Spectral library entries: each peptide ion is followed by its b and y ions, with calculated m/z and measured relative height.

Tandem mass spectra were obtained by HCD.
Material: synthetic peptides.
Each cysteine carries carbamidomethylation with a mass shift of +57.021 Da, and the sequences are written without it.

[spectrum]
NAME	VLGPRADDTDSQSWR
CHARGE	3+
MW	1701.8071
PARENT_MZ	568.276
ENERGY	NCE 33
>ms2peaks
175.119 [7.8] "y1"
213.160 [10.1] "b2"
270.181 [1.2] "b3"
332.164 [0.3] "y5++"
361.198 [4.2] "y2"
448.230 [16.6] "y3"
520.754 [0.5] "b10++"
564.270 [0.2] "b11++"
576.289 [8.3] "y4"
628.299 [0.7] "b12++"
663.321 [26.0] "y5"
668.797 [0.7] "y11++"
709.399 [1.0] "b7"
717.324 [6.6] "y12++"
745.835 [100.0] "y13++"
778.348 [9.3] "y6"
802.377 [36.0] "y14++"
824.426 [7.7] "b8"
879.396 [8.1] "y7"
925.474 [2.1] "b9"
994.422 [3.5] "y8"
1040.501 [6.0] "b10"
1127.533 [1.0] "b11"
1180.487 [2.2] "y10"

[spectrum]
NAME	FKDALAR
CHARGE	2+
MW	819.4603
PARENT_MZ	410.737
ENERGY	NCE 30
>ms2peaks
175.119 [9.4] "y1"
246.156 [3.3] "y2"
276.171 [7.2] "b2"
337.203 [22.5] "y6++"
359.240 [4.5] "y3"
391.198 [3.4] "b3"
430.277 [22.2] "y4"
545.304 [100.0] "y5"
673.399 [13.1] "y6"

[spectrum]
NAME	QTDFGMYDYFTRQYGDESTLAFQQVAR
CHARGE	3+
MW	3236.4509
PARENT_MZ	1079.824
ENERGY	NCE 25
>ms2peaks
175.119 [16.2] "y1"
230.114 [30.3] "b2"
246.156 [15.9] "y2"
345.140 [23.7] "b3"
345.224 [9.7] "y3"
473.283 [14.9] "y4"
492.209 [14.1] "b4"
549.230 [4.5] "b5"
601.342 [27.3] "y5"
680.271 [8.9] "b6"
748.410 [58.9] "y6"
819.447 [78.8] "y7"
827.354 [6.2] "b13++"
908.885 [3.4] "b14++"
932.531 [36.7] "y8"
934.966 [21.0] "y16++"
985.490 [35.6] "y17++"
1033.579 [28.1] "y9"
1059.024 [32.4] "y18++"
1120.611 [27.3] "y10"
1140.556 [63.3] "y19++"
1153.471 [2.9] "b19++"
1198.069 [66.2] "y20++"
1249.654 [28.7] "y11"
1279.601 [100.0] "y21++"
1345.121 [31.2] "y22++"
1364.680 [12.1] "y12"
1373.632 [88.6] "y23++"
1421.702 [28.5] "y13"
1447.166 [34.7] "y24++"
1504.680 [49.6] "y25++"
1555.203 [8.4] "y26++"
1584.765 [7.0] "y14"

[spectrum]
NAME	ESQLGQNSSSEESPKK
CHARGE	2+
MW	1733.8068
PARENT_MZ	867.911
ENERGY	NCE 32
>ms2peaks
345.140 [38.5] "b3"
372.261 [23.5] "y3"
458.225 [9.5] "b4"
459.293 [22.5] "y4"
639.302 [9.5] "y12++"
695.844 [14.6] "y13++"
759.873 [15.7] "y14++"
804.410 [13.1] "y7"
891.442 [11.8] "y8"
978.474 [24.2] "y9"
1092.517 [42.7] "y10"
1220.575 [17.1] "y11"
1277.597 [100.0] "y12"
1390.681 [28.8] "y13"